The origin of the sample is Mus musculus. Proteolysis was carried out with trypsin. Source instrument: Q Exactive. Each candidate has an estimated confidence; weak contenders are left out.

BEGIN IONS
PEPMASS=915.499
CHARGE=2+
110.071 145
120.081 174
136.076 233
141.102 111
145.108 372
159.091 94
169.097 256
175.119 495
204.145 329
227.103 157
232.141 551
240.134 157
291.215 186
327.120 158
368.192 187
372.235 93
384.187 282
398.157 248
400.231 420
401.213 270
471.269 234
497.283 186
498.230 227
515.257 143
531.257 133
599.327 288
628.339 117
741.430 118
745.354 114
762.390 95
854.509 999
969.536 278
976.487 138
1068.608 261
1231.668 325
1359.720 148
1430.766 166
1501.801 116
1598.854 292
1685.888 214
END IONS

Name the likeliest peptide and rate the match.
{"[+144.1021]-SPAAQYVDLLLNPER": 0.99}

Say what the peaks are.
imm Y	136.08
internal PA-CO	141.10
intact tag	145.11
internal PA	169.10
y1	175.12
a1	204.15
internal PE	227.10
b1	232.14
internal PAA	240.13
internal PAAQ	368.19
a3	372.24
y3-NH3	384.19
b3	400.23
y3	401.21
b4	471.27
y4-NH3	498.23
y4	515.26
internal PAAQY	531.26
b5	599.33
y5	628.34
y6	741.43
b6	762.39
y7	854.51
y8	969.54
b8	976.49
y9	1068.61
y10	1231.67
y11	1359.72
y12	1430.77
y13	1501.80
y14	1598.85